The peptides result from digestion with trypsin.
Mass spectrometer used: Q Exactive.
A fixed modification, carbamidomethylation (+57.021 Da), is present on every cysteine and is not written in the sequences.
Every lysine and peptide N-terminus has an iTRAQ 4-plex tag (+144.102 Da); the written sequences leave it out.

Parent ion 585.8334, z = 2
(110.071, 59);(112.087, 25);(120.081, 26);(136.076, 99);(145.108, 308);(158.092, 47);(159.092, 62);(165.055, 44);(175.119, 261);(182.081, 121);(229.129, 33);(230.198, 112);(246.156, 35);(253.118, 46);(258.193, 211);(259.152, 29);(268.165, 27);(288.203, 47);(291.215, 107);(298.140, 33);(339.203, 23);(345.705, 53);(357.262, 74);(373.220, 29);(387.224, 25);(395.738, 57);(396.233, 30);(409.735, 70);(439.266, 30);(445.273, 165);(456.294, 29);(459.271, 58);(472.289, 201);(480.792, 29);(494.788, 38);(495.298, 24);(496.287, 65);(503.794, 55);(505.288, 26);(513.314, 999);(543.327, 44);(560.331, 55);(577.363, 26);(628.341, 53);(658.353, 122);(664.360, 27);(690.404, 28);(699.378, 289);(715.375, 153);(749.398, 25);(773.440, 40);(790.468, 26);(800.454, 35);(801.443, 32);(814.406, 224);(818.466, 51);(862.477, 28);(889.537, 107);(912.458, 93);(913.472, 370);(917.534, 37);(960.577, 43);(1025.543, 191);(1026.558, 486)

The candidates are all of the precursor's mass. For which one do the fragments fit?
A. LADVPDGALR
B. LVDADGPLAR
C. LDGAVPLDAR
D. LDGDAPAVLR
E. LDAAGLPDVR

Choose B, LVDADGPLAR. Series b and y, matched ions: 6 for A, 14 for B, 5 for C, 5 for D and 4 for E.

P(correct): 99%
Fragment annotation:
ion	m/z
y1	175.12
y2	246.16
y4	456.29
y5	513.31
y6	628.34
y7	699.38
y8	814.41
y9	913.47
b1	258.19
b2	357.26
b3	472.29
b4	543.33
b5	658.35
b6	715.38
y1-17	158.09
y2-17	229.13
y4-17	439.27
y5-17	496.29
a1	230.20
int GPL	268.17
int GPLA	339.20
imm(R-17)	112.09
tag ion	145.11